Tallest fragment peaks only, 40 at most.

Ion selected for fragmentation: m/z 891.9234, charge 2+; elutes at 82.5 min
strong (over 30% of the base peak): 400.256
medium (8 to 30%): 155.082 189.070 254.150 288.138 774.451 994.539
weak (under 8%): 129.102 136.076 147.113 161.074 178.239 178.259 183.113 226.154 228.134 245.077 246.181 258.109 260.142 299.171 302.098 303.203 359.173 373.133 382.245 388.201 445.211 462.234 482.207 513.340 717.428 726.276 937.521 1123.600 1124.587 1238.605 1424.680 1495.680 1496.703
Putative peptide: MGVAGEDEGYGGFIPGVK (99%)
Calculated monoisotopic mass: 1781.8294 Da
Precursor mass error: +1.6 ppm
Matched intensity: 86%
Observed mass: 1781.832 Da
Residues the ladder does not order: M1-G2, G5-E6, D7-E8, G12-F13
Peak annotations: {"y1-H2O": 129.102, "imm(Y)": 136.076, "y1": 147.113, "internal PG": 155.082, "a2": 161.074, "b2": 189.070, "internal GVA": 228.134, "internal ED": 245.077, "y2": 246.181, "internal PGV": 254.150, "internal AGE": 258.109, "a3": 260.142, "b3": 288.138, "internal GED": 302.098, "y3": 303.203, "b4": 359.173, "internal AGED": 373.133, "y4-H2O": 382.245, "y4": 400.256, "y5": 513.340, "y7": 717.428, "y8": 774.451, "y9": 937.521, "y10": 994.539, "y12": 1238.605, "y14": 1424.680}

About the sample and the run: The analysed material came from Moorella thermoacetica ATCC 39073. Digestion of the proteins employed trypsin. Instrument: Orbitrap Fusion Lumos; fragmentation: HCD.